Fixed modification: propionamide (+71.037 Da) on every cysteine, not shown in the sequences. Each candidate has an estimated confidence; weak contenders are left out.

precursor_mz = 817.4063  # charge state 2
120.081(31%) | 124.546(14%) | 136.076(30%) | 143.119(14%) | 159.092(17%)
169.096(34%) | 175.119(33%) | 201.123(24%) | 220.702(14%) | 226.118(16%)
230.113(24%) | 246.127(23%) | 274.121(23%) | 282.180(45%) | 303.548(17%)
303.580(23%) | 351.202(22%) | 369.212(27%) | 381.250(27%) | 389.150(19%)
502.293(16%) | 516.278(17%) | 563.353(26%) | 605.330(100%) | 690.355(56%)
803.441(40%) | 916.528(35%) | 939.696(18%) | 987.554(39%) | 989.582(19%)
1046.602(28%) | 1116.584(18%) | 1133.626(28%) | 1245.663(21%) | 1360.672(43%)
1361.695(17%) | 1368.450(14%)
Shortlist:
1. VCDEEALLGMDLVR (prob. 90%)
Intensity explained: 34%
Protein match: Secernin-3 (SCRN3, Q17QS0)
Organism: Bos taurus
Order not fixed by the main ion series: V1-C2, G9-M10, D11-V13
Fragment ions: {"y1": 175.119, "y4": 502.293, "y6": 690.355, "y7": 803.441, "y8": 916.528, "y9": 987.554, "y11": 1245.663, "y12": 1360.672, "b2": 274.121, "b3": 389.150, "a2": 246.127}

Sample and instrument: The specimen is from Bos taurus. The protease here was trypsin. Instrument: Q Exactive HF.